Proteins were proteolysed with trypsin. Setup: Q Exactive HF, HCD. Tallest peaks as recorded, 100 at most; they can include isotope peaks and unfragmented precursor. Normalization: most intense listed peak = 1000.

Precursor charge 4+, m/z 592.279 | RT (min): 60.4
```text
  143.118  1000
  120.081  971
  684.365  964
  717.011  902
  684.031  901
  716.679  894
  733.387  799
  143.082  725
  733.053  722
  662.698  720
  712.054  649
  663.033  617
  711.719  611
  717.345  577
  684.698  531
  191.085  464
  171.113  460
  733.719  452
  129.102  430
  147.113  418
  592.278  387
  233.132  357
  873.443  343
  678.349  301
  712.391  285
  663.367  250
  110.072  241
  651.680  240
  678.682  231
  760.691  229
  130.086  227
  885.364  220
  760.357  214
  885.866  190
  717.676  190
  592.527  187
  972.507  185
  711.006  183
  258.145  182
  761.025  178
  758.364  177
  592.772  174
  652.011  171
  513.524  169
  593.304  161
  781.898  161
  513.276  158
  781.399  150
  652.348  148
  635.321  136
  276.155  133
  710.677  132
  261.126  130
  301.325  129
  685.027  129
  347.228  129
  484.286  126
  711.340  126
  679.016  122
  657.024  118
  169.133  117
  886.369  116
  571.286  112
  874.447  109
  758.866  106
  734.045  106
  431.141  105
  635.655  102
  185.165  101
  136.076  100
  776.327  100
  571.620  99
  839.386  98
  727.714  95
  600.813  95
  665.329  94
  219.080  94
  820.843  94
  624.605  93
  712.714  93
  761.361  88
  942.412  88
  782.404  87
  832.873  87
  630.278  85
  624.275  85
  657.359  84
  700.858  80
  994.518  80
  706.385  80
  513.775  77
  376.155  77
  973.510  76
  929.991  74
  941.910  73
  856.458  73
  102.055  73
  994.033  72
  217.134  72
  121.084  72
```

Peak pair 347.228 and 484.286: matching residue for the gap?
The distance between the peaks is 137.058, which fits the residue mass of histidine (H), 137.059.

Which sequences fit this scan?
SMDESRLDREYEEEIHSLK (firm, 99%)

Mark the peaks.
102.055 E immonium, 110.072 H immonium, 129.102 y1-H2O, 130.086 y1-NH3, 136.076 Y immonium, 147.113 y1, 191.085 a2, 219.080 b2, 347.228 y3, 484.286 y4, 592.278 parent++++, 592.527 parent++++ M+1, 635.321 y15+++, 635.655 y15+++ M+1, 678.349 y16+++, 678.682 y16+++ M+1, 679.016 y16+++ M+2, 716.679 y17+++, 717.011 y17+++ M+1, 717.345 y17+++ M+2, 717.676 y17+++ M+3, 760.357 y18+++, 760.691 y18+++ M+1, 761.025 y18+++ M+2, 761.361 y18+++ M+3, 820.843 b13++, 885.364 b14++, 885.866 b14++ M+1, 886.369 b14++ M+2, 941.910 b15++, 942.412 b15++ M+1

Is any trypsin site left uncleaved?
After R6 and R9; 2 in total.

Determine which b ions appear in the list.
b2, b13, b14 and b15.